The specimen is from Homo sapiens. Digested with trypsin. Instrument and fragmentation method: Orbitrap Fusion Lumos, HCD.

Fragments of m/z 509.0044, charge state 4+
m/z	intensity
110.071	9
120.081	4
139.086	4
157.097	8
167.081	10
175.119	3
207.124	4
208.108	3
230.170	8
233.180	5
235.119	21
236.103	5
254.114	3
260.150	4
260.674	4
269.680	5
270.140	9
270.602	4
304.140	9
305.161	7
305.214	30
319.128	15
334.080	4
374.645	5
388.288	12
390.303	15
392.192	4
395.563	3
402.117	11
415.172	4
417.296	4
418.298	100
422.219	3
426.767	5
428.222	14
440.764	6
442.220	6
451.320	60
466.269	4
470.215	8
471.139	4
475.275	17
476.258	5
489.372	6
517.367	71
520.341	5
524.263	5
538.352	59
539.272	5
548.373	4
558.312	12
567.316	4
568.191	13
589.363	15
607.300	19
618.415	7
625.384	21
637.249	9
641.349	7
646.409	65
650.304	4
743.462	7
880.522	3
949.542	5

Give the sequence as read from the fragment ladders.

Converting the precursor at m/z 509.0044 (4+) to neutral mass gives 2031.988 Da.

y fragments, read from the C-terminus, starting with one water and one proton (19.018):
y1 451.320: +432.302 = K(+304.21)
y2 538.352: +87.032 = S
y3 625.384: +87.032 = S
Mass difference, last y ion to MH+: 1407.61 = a gap that this step does not resolve

b fragments, read from the N-terminus, starting with one proton (1.007):
b1 418.298: +417.291 = L/I with the terminal +304.21
b2 517.367: +99.069 = V
b3 646.409: +129.042 = E
b4 743.462: +97.053 = P
b5 880.522: +137.060 = H

Given the precursor mass, the b ion at 880.522 and the y ion at 625.384 break bonds that are 528.10 apart: a gap that this step does not resolve

So far the sequence reads [TMTpro]-LVEPH[528.10 Da]SSK[TMTpro], with masses in place of the unread parts. Leu and Ile weigh the same, so both are written L.

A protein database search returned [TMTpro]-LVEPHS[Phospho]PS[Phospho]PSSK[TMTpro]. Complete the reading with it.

528.10 = S[Phospho]PS[Phospho]P (calculated 528.102)
Calculated mass 2031.993 Da; observed 2031.988 Da.

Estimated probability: 98%
Assignments: b1 418.298 | b2 517.367 | b3 646.409 | y1 451.320 | y2 538.352 | cleaved tag 305.214 | y3 625.384 | PH internal 235.119 | b8-H3PO4^2+ 607.300 | b6-H3PO4^2+ 475.275 | a1 390.303 | PHS[Phospho] internal 402.117 | Imm-H 110.071 | a3 618.415 | b4 743.462 | b5^2+ 440.764 | a2 489.372 | b6^2+ 524.263 | y2^2+ 269.680 | y2-H2O 520.341 | b6-H3PO4 949.542 | PH-CO internal 207.124 | y2-H2O^2+ 260.674 | b5 880.522